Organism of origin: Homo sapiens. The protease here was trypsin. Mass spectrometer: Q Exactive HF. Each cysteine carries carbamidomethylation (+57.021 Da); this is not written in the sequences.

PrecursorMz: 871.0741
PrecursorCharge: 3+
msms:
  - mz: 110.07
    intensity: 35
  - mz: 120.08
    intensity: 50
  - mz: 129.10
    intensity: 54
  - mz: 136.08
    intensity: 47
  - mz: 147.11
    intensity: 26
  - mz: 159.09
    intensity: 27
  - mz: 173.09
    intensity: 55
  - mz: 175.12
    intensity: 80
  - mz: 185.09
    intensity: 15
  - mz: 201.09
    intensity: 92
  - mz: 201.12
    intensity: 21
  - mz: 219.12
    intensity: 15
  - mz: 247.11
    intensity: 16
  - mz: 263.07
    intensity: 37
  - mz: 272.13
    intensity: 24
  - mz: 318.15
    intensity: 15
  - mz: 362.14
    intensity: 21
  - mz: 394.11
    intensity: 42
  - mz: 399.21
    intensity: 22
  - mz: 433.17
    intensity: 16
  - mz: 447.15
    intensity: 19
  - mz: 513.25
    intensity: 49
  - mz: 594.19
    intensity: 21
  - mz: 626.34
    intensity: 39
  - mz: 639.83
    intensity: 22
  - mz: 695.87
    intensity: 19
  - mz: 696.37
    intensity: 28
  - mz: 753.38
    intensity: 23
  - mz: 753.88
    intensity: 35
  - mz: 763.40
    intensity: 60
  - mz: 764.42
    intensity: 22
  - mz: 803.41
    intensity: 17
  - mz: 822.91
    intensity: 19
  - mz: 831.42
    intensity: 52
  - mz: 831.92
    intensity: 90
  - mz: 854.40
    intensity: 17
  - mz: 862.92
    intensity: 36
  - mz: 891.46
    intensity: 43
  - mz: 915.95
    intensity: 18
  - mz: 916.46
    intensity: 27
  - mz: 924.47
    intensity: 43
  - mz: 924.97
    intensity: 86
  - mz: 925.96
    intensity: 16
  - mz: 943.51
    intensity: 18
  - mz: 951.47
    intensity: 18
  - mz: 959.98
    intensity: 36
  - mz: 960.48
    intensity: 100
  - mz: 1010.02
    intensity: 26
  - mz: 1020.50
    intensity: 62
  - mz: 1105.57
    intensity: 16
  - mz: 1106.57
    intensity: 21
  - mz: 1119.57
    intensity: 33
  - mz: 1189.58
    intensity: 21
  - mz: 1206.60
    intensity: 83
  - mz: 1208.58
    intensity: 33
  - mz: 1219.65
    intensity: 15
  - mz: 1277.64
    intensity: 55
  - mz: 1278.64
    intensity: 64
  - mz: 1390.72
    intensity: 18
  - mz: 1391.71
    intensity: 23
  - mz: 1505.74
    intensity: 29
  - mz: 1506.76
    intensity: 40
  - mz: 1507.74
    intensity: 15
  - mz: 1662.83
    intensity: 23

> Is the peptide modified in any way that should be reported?
Yes, it is modified: oxidation on M5.

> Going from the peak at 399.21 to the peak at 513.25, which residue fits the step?
The residue matching the gap of 114.04 is asparagine (N), residue mass 114.04.

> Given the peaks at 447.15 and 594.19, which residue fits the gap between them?
Taking the difference yields 147.04, in agreement with methionine (M) with oxidation, residue mass 147.04.

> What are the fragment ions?
  201.09 b_2
  831.92 y_15^2 iso1
  924.97 y_16^2 iso1
  1206.60 y_10
  175.12 y_1
  1278.64 y_11 iso1
  1020.50 y_8
  763.40 y_6
  173.09 a_2
  1277.64 y_11
  831.42 y_15^2
  513.25 y_4
  891.46 y_7
  924.47 y_16^2
  394.11 int MDM(ox)
  1506.76 y_13 iso1
  626.34 y_5
  263.07 int DM(ox)
  959.98 y_17^2
  110.07 immonium H
  753.88 y_13^2 iso1
  1119.57 y_9
  1505.74 y_13
  696.37 y_12^2 iso1
  916.46 y_16-NH3^2 iso1
  159.09 immonium W
  272.13 int GVD
  753.38 y_13^2
  399.21 y_3
  594.19 b_5
  362.14 int DM(ox)V
  1189.58 y_10-NH3
  822.91 y_15-NH3^2
  447.15 b_4
  695.87 y_12^2
  1390.72 y_12
  915.95 y_16-NH3^2
  951.47 y_17-NH3^2
  247.11 int M(ox)V
  433.17 int DM(ox)VA
  219.12 int M(ox)V-CO
  318.15 int M(ox)VA

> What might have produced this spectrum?
AEMDM(ox)VAWGVDLASVEQHINSHR
Probability: 0.95

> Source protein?
Desmoplakin (DSP, P15924), residues 200 to 222.

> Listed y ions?
y1, y3, y4, y5, y6, y7, y8, y9, y10, y11, y12, y13, y15, y16 and y17.